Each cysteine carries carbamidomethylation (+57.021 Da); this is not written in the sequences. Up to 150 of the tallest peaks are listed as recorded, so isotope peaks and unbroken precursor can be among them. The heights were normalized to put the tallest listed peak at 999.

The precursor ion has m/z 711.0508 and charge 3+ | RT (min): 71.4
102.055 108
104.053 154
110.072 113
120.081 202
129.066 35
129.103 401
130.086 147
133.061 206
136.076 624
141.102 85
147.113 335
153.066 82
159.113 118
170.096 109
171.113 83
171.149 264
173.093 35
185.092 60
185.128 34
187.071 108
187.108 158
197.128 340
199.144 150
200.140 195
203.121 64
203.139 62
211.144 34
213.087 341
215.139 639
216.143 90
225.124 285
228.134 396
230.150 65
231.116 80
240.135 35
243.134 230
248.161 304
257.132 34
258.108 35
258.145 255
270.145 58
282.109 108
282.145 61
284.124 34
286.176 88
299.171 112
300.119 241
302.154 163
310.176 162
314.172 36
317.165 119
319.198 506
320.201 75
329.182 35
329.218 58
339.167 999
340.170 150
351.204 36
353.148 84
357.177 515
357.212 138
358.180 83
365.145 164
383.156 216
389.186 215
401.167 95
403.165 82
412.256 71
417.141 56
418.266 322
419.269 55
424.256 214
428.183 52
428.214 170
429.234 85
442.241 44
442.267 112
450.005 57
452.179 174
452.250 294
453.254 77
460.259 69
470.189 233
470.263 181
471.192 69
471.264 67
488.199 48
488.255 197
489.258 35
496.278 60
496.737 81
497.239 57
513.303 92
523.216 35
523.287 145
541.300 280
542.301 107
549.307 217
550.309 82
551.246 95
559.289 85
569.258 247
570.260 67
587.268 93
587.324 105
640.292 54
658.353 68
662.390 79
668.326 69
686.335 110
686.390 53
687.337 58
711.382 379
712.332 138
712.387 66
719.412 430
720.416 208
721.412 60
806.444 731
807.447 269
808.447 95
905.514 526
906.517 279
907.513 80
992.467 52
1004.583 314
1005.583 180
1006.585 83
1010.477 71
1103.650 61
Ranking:
- EINLAPDSTSVVVSGLMVATK: 99%
Formula: C92H159N23O32S
Calculated monoisotopic mass: 2130.1242 Da
Mass error: +3.0 ppm
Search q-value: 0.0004
Species: Equus caballus
Observed mass: 2130.131 Da
Residues whose order the peaks leave open: E1-I2, P6-S10
What each peak is:
mz,ion
102.055,a1
104.053,imm. M
129.103,y1-H2O
130.086,y1-NH3
147.113,y1
159.113,int(SV-CO)
171.113,int(GL)
171.149,int(VV-CO)
173.093,int(AT)
185.092,int(PD-CO)
185.128,int(LA)
187.108,int(SV)
199.144,int(VV)
200.140,int(IN-CO)
203.121,int(MV-CO)
213.087,int(PD)
215.139,a2
216.143,a2 iso1
225.124,b2-H2O
228.134,int(IN)
230.150,y2-H2O
231.116,int(MV)
240.135,int(SGL-H2O)
243.134,b2
248.161,y2
258.145,int(SGL)
282.109,int(PDS-H2O)
284.124,int(APD)
286.176,int(SVV)
299.171,int(NLA)
300.119,int(PDS)
302.154,int(GLM)
319.198,y3
320.201,y3 iso1
329.182,a3
339.167,b3-H2O
340.170,b3-H2O iso1
351.204,y7-H2O^2
357.177,b3
357.212,int(VSGL)
358.180,b3 iso1
389.186,int(SGLM)
401.167,int(PDST)
412.256,int(INLA)
418.266,y4
419.269,y4 iso1
442.267,a4
452.250,b4-H2O
453.254,b4-H2O iso1
470.263,b4
471.264,b4 iso1
488.199,int(PDSTS)
513.303,a5
523.287,b5-H2O
541.300,b5
542.301,b5 iso1
549.307,y5
550.309,y5 iso1
587.268,int(PDSTSV)
662.390,y6
719.412,y7
720.416,y7 iso1
806.444,y8
807.447,y8 iso1
808.447,y8 iso2
905.514,y9
906.517,y9 iso1
907.513,y9 iso2
1004.583,y10
1005.583,y10 iso1
1006.585,y10 iso2
1010.477,b10-H2O
1103.650,y11

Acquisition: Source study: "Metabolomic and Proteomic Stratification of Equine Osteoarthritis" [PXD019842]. The sample was prepared from Equus caballus. Recorded for this sample: material: synovial fluid; extract: ProteoMiner depleted. The peptides come from proteins digested with trypsin. Spectra from Q Exactive.